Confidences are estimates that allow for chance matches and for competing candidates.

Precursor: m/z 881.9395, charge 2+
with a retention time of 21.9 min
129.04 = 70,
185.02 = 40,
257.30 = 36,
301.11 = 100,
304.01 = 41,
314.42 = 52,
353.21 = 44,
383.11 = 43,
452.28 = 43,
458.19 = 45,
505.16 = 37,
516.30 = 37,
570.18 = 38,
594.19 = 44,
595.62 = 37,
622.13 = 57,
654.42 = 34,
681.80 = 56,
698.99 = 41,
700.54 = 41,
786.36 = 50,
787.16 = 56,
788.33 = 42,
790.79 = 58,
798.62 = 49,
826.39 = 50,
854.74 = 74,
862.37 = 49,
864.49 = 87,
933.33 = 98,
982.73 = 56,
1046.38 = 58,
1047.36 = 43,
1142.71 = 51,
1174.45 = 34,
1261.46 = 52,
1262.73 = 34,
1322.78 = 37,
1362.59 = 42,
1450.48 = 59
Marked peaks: [(862.37, "y7"), (933.33, "y8"), (1046.38, "y9"), (1174.45, "y10"), (1261.46, "y11"), (1362.59, "y12"), (681.80, "y12²⁺"), (185.02, "b2"), (129.04, "y1-H2O"), (383.11, "b4-H2O"), (1047.36, "y9 iso1")]
Leading candidate: IAESTSQLAEEEEKAK - 99%
Mass error: +0.7 ppm; Share of listed intensity explained: 29%; Observed mass: 1761.864 Da

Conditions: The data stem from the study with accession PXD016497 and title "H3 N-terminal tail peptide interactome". The sample was obtained from Xenopus laevis. Sample conditions: material: egg extract; extract: biotinylated H3.3 N-terminal tail peptide pull-down, streptavidin beads. Proteins were cut into peptides with trypsin. Tandem mass spectra were obtained on Orbitrap Fusion by means of HCD fragmentation. Fragment masses are of low resolution, good to about 0.5 m/z.